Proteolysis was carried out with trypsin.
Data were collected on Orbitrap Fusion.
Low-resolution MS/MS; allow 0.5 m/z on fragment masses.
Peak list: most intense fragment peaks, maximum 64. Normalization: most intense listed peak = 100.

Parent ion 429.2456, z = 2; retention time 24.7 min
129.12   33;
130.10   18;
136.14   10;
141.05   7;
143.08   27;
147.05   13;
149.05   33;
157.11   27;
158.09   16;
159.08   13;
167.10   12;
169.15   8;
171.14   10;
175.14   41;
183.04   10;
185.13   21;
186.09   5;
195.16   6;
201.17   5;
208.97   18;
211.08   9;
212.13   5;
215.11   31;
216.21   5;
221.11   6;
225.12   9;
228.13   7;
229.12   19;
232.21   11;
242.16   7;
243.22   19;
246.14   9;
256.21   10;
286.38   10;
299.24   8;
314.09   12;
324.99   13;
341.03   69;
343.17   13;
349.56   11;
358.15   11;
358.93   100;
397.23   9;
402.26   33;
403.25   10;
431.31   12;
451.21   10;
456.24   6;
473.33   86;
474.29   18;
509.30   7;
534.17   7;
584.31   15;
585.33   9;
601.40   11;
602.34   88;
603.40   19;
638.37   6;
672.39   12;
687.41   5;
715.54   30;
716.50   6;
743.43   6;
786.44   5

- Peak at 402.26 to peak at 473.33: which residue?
  A difference of 71.07 is observed; it matches alanine (A), residue mass 71.04.

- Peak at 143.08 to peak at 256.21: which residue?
  Peak-to-peak difference 113.13; matches leucine or isoleucine (L/I), residue mass 113.08.

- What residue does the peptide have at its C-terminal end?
  The residue is arginine (R).

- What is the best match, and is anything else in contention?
  AAIEAGVAR (prob. 99%)

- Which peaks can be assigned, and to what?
  y6 = 602.34, y5 = 473.33, y1 = 175.14, y4 = 402.26, y7 = 715.54, b2 = 143.08, y1-H2O = 157.11, y6 13C = 603.40, y2-NH3 = 229.12, y5 13C = 474.29, y6-H2O or a7 = 584.31, b3 = 256.21, y4 13C = 403.25, y2 = 246.14, y7 13C = 716.50, y8 = 786.44

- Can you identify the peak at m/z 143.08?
  The ion b2 gives the peak at m/z 143.08; it corresponds to the first 2 residues (AA), charge 1+.

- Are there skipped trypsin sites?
  It has none.

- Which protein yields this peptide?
  Isoflavone reductase (MSMEI_6573, I7GGN7), residues 106 to 114.